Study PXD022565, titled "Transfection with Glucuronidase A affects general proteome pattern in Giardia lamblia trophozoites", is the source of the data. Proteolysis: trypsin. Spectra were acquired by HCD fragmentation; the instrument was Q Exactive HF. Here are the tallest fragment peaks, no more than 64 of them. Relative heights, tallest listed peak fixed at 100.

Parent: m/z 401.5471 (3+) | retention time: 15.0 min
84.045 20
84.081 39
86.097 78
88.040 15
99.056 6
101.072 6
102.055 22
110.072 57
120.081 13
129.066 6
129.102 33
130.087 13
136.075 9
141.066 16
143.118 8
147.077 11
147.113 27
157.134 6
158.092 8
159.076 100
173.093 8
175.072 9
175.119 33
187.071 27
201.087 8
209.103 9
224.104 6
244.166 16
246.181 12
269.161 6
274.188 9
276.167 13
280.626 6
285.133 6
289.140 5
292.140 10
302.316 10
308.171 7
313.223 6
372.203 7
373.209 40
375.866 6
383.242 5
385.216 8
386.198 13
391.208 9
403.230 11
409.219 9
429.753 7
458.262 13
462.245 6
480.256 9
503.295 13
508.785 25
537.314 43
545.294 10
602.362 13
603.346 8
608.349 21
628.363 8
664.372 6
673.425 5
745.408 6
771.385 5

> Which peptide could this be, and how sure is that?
{"DATGIHAPGHVK": "99%"}

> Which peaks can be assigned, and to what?
84.081	K-NH3 immonium
86.097	L/I immonium
88.040	a1
110.072	H immonium
129.102	y1-H2O
130.087	y1-NH3
147.113	y1
159.076	a2
173.093	internal-AT
187.071	b2
209.103	internal-HA
246.181	y2
269.161	y5 2+
289.140	b6-H2O 2+
292.140	internal-PGH
308.171	internal-GIH
373.209	y7 2+
383.242	y3
391.208	internal-PGHV
409.219	internal-TGIH
429.753	y8 2+
458.262	y9 2+
508.785	y10 2+
537.314	y5
608.349	y6
745.408	y7

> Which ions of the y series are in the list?
y1, y2, y3, y5, y6, y7, y8, y9 and y10.

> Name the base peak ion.
What appears at m/z 159.076 is a2, namely the first 2 residues (DA), charge 1+, minus CO.